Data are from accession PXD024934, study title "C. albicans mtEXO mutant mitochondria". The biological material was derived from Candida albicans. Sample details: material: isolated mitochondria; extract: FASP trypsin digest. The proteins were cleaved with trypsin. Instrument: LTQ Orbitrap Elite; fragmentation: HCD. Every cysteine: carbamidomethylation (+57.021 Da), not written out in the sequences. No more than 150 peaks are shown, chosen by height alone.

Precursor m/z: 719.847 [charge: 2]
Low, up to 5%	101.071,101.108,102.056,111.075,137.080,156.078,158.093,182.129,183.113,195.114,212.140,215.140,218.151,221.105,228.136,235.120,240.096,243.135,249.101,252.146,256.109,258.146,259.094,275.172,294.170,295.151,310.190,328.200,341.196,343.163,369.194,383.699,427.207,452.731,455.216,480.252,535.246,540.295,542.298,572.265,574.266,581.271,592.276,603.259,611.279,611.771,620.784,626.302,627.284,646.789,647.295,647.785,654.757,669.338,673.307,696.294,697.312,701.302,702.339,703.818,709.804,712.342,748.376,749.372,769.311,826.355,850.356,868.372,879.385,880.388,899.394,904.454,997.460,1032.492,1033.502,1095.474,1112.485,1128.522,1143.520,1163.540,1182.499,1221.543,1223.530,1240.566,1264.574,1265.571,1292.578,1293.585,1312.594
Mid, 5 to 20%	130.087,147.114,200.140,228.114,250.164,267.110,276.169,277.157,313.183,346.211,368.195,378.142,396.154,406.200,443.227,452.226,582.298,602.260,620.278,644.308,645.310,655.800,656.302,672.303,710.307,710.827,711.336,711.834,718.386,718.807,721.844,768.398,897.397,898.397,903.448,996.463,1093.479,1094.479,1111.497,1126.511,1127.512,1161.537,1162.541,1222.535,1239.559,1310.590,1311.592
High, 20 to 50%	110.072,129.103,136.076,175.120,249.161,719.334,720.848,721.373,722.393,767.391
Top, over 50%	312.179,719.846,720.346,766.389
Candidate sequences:
1. KAQDVAEDVDAGAK with a sodium ion in place of a proton (+21.982 Da) (unlocalised) [strong, 90%]
Organism: Candida albicans
Explained peaks:
147.11  y1+
218.15  y2+
275.17  y3+
346.21  y4+
697.31  y7+
826.36  y8+
897.40  y9+
996.46  y10+
1111.50  y11+
1239.56  y12+
620.28  y12++
1310.59  y13+
655.80  y13++
200.14  b2+
328.20  b3+
443.23  b4+
542.30  b5+
879.39  b8+
1093.48  b10+
1221.54  b12+
611.28  b12++
1292.58  b13+
646.79  b13++
129.10  y1-H2O+
130.09  y1-NH3+
258.15  y3-NH3+
1222.54  y12-NH3+
611.77  y12-NH3++
182.13  b2-H2O+
183.11  b2-NH3+
310.19  b3-H2O+
101.11  a1+
711.34  prec-NH3++
719.85  prec++
343.16  QDV internal
101.07  immonium Q
102.06  immonium E
620.78  y12++ iso1
647.30  b13++ iso1
656.30  y13++ iso1
711.83  prec-NH3++ iso1
712.34  prec-NH3++ iso2
720.35  prec++ iso1
720.85  prec++ iso2
880.39  b8+ iso1
898.40  y9+ iso1
899.39  y9+ iso2
997.46  y10+ iso1
1094.48  b10+ iso1
1095.47  b10+ iso2
1223.53  y12-NH3+ iso1
1240.57  y12+ iso1
1293.59  b13+ iso1
1311.59  y13+ iso1
1312.59  y13+ iso2